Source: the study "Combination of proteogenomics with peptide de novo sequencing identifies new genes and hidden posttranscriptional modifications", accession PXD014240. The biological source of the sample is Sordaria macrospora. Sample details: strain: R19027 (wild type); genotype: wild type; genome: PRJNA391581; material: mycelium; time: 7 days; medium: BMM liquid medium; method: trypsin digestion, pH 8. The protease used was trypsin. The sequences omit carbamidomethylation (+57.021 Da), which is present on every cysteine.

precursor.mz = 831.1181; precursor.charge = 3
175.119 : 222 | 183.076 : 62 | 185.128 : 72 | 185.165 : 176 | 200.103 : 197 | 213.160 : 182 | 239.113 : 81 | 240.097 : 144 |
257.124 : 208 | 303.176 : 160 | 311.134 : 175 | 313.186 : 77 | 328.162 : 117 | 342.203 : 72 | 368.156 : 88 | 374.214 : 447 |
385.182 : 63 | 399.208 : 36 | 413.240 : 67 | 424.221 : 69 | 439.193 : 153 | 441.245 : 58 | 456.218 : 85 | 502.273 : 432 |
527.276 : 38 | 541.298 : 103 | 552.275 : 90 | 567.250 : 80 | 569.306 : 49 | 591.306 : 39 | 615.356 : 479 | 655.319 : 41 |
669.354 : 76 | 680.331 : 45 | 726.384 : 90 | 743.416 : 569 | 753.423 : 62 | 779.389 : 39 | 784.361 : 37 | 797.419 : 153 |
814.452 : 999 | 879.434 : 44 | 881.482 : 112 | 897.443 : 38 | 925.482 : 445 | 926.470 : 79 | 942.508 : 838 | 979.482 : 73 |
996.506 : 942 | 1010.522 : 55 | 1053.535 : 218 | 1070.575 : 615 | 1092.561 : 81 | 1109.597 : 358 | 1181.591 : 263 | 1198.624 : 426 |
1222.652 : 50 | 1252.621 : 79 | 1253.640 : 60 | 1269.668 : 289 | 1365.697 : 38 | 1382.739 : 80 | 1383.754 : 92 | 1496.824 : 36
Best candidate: VLEAQQQQALLAQQQAQLQAQR
Reliability: 99%
Modifications: none; Elemental formula: C105H179N35O35; Calculated mass: 2490.3303 Da; Precursor error: +0.9 ppm; Bond coverage: 20 of 21; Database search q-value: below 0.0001; Protein: Cytoskeleton assembly control protein SLA2 (SMACR_05400, A0A8S8ZMF4); Position in protein: 327-348; Residues whose order the peaks leave open: V1-L2
Explained peaks:
y1: 175.119
int AL: 185.128
a2: 185.165
int AQ: 200.103
b2: 213.160
int QQ: 257.124
y2: 303.176
int QAL: 313.186
int AQQ: 328.162
b3: 342.203
y3: 374.214
int QQQ: 385.182
b4: 413.240
int QQAL: 441.245
int AQQQ: 456.218
y4: 502.273
y9-NH3(2+): 527.276
b5: 541.298
y10-NH3(2+): 591.306
y5: 615.356
b6: 669.354
y6-NH3: 726.384
y6: 743.416
b7: 797.419
y7: 814.452
b8: 925.482
y8: 942.508
b9-NH3: 979.482
b9: 996.506
y9-NH3: 1053.535
y9: 1070.575
b10-NH3: 1092.561
b10: 1109.597
y10-NH3: 1181.591
y10: 1198.624
y11-NH3: 1252.621
y11: 1269.668
y12: 1382.739